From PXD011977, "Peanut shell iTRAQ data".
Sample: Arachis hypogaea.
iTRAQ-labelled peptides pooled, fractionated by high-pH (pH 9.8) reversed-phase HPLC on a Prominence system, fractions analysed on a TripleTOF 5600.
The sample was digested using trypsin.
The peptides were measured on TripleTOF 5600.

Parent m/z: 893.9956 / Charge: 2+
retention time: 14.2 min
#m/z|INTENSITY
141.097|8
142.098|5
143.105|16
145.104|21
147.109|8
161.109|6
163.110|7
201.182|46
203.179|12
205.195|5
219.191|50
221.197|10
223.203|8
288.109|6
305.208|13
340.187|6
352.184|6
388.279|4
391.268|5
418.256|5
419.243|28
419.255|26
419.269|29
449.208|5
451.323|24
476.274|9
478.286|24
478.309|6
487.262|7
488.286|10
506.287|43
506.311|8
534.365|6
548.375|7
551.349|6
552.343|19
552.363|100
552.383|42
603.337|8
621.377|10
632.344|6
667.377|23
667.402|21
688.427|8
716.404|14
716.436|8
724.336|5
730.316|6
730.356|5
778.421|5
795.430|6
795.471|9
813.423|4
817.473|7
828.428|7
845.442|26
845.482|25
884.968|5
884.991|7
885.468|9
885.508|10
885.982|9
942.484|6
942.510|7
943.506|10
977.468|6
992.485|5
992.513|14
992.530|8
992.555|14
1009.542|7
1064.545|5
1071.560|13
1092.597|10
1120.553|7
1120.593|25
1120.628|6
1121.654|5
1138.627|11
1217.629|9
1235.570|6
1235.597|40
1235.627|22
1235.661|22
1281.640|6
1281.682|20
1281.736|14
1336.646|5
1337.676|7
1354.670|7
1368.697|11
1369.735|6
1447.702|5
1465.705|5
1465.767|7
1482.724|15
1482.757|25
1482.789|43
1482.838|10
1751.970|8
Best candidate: [+304.2054]-NSPLEFQN[+0.9840]TK[+304.2054]
Chance of being right: 0.99
Could also be: none in contention
Elemental formula: C65[13C]14H127N19[15N]2O25
Calculated monoisotopic mass: 1785.9722 Da
Explained intensity: 35%
Cleavages seen: 9 of 9
Residues whose order the peaks leave open: none
Fragment annotation:
ion	m/z
PLE internal	340.19
a1	391.27
b1	419.26
y1	451.32
a2	478.29
b2-18	488.29
b2	506.29
y2-18	534.37
y2	552.36
b3	603.34
y8-18(2+)	632.34
y3	667.40
a4	688.43
b4	716.44
y4-17	778.42
a5	817.47
b5-17	828.43
b5	845.48
precursor-18(2+)	884.99
precursor-17(2+)	885.47
y5	942.51
b6	992.53
y6	1071.56
a7	1092.60
b7	1120.59
b8-18	1217.63
b8	1235.63
y8	1281.68
b9	1336.65